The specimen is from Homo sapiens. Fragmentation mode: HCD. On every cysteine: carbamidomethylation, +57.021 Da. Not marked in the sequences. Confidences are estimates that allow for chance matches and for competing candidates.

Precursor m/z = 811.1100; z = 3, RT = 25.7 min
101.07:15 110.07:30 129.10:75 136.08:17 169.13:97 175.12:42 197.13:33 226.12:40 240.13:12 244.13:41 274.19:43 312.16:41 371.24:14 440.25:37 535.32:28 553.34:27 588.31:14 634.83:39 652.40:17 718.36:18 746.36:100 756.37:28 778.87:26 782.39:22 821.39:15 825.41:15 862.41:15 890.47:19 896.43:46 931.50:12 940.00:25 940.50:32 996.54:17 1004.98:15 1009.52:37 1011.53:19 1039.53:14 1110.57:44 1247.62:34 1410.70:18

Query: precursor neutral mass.
In daltons, 2430.308, from (m/z − 1.00728) × 3.

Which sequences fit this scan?
- PVDKIVLQKYHTINGHNAEVR [0.99]

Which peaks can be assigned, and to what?
y1+ = 175.12 | y2+ = 274.19 | y5+ = 588.31 | y7+ = 782.39 | y8+ = 896.43 | y9+ = 1009.52 | y10+ = 1110.57 | y11+ = 1247.62 | y15++ = 890.47 | y16++ = 940.00 | y17++ = 996.54 | b2+ = 197.13 | b3+ = 312.16 | b4+ = 440.25 | b5+ = 553.34 | b6+ = 652.40 | y14-NH3++ = 825.41 | b5-H2O+ = 535.32 | a2+ = 169.13 | internal DK = 244.13 | Q immonium = 101.07 | H immonium = 110.07 | Y immonium = 136.08 | y16++ M+1 = 940.50

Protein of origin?
Heterogeneous nuclear ribonucleoproteins A2/B1 (HNRNPA2B1, P22626), residues 165 to 185.

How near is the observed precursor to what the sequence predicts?
Calculation gives m/z 811.1117, hence an error of -2.1 ppm.

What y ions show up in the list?
y1, y2, y5, y7, y8, y9, y10, y11, y15, y16 and y17.

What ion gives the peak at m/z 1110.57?
m/z 1110.57 is identified as y10+, representing the last 10 residues (TINGHNAEVR), charge 1+.